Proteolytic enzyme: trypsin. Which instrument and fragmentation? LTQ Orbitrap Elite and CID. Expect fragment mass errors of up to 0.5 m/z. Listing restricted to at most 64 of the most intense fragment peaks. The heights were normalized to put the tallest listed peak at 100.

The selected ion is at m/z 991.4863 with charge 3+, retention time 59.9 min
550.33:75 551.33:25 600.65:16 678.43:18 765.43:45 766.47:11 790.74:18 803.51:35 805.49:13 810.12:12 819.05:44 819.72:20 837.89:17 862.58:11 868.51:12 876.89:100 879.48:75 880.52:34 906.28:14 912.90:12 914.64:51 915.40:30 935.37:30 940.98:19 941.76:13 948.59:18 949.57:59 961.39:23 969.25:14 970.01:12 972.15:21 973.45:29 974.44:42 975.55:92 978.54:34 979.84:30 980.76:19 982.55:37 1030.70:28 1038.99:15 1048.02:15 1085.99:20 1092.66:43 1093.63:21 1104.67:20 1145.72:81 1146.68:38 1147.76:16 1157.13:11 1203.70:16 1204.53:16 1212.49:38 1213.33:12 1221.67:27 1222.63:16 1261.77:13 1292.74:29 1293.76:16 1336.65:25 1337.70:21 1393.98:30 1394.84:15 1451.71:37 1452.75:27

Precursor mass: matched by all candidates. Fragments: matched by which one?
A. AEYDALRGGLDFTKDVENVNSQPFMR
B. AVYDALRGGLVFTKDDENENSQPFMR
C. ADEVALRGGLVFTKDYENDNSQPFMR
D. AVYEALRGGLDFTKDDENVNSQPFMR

D

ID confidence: almost certain
What each peak is: 876.89 (b16(2+)); 1145.72 (b11); 550.33 (y4); 879.48 (y7); 914.64 (y15(2+)); 765.43 (y6); 819.05 (b15(2+)); 1092.66 (y9); 1146.68 (b11 13C); 1212.49 (b22(2+)); 1451.71 (y12); 803.51 (b7); 880.52 (y7 13C); 978.54 (y8); 1292.74 (b12); 1030.70 (b10); 1452.75 (y12 13C); 1221.67 (y10); 1336.65 (y11); 551.33 (y4 13C); 1337.70 (y11 13C); 972.15 (y16(2+)); 1093.63 (y9 13C); 1104.67 (b20(2+)); 940.98 (b17(2+)); 790.74 (y13(2+)); 678.43 (y5); 1222.63 (y10 13C); 1293.76 (b12 13C); 810.12 (b15-H2O(2+)); 766.47 (y6 13C)